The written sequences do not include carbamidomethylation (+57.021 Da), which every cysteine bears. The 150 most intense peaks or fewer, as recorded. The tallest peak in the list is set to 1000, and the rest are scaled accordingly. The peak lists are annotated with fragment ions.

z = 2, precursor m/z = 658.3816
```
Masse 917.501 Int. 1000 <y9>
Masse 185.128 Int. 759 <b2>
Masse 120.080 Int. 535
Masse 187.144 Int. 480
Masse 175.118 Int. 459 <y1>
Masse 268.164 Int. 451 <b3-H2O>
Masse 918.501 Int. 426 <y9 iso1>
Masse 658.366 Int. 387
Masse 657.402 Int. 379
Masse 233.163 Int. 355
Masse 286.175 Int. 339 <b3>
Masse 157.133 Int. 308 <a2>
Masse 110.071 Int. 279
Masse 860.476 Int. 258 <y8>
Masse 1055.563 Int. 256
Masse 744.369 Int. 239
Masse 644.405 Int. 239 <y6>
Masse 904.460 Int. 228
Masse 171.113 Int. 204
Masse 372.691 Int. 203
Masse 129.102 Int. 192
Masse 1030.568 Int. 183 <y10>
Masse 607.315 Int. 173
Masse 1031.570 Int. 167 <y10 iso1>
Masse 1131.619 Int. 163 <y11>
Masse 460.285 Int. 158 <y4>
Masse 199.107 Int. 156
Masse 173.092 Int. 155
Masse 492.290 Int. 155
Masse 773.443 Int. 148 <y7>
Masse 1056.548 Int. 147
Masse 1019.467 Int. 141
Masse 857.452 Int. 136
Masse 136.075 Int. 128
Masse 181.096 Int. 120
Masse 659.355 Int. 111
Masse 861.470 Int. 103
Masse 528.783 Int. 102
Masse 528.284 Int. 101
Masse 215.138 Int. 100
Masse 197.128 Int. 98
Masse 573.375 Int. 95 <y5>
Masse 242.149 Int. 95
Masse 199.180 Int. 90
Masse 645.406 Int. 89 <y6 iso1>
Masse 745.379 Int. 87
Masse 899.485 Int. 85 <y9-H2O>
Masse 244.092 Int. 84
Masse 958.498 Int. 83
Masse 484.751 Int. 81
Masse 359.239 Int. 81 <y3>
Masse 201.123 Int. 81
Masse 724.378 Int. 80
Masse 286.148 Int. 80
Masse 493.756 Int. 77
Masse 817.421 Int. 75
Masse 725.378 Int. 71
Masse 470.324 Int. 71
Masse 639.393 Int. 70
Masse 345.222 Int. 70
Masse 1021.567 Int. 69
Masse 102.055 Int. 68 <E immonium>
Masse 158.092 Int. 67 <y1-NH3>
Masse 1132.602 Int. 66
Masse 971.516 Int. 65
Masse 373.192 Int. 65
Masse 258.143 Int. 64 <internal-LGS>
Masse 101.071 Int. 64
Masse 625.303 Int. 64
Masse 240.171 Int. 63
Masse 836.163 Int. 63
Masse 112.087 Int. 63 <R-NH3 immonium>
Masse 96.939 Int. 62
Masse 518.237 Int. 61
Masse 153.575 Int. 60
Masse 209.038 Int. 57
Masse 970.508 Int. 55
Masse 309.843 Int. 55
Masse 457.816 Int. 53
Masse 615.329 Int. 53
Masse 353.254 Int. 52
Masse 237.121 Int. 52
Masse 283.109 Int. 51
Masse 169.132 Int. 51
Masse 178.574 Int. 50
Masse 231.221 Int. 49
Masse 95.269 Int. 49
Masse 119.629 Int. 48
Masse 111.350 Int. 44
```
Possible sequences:
* LATLGSEAITALR (99%)
Molecular formula: C57H102N16O19
Error: -1.6 ppm
Matched intensity: 41%
Observed mass: 1314.749 Da

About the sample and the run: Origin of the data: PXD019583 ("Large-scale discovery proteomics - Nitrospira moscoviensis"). The sample comes from Nitrospira moscoviensis. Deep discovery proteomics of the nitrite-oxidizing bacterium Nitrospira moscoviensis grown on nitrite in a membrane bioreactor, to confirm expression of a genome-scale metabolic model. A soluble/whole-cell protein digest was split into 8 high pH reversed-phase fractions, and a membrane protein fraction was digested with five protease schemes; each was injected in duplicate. Sample details: run type: fraction series; strain: M-1; genome: NZ_CP011801.1; material: cells; medium: NOB mineral salts medium with nitrite; setting: membrane bioreactor, steady state; extract: soluble protein fraction, high pH reversed-phase fractionated; fraction: high pH fraction 8. Proteins were digested with trypsin. Data acquired on Q Exactive.